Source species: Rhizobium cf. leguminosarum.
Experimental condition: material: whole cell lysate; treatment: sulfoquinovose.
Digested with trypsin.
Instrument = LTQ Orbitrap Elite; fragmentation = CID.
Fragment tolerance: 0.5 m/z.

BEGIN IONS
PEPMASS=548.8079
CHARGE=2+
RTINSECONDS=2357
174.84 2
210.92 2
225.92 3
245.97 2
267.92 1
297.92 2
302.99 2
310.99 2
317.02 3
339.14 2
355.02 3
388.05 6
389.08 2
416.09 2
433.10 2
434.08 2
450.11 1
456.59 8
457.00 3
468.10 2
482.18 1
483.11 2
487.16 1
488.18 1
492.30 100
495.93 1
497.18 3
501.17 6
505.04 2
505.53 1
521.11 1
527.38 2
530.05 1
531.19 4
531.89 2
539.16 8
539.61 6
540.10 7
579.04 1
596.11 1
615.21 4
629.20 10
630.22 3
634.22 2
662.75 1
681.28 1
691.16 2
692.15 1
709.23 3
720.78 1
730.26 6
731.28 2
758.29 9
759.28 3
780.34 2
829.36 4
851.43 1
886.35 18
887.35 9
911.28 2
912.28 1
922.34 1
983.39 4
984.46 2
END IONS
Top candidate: LPGAEQLAAAR
Assignment confidence: 50%
Also possible: LPGAEQIAAAR 50%
Mass alone cannot separate the I and L versions.
Observed mass: 1095.601 Da
Ions assigned (best match):
492.30	y10++
886.35	y9
629.20	y6
758.29	y7
887.35	y9 M+1
501.17	y5
388.05	y4
983.39	y10
829.36	y8
317.02	y3
709.23	b7
630.22	y6 M+1
759.28	y7 M+1
691.16	b7-H2O
339.14	b4
210.92	b2
468.10	b5
389.08	y4 M+1
984.46	y10 M+1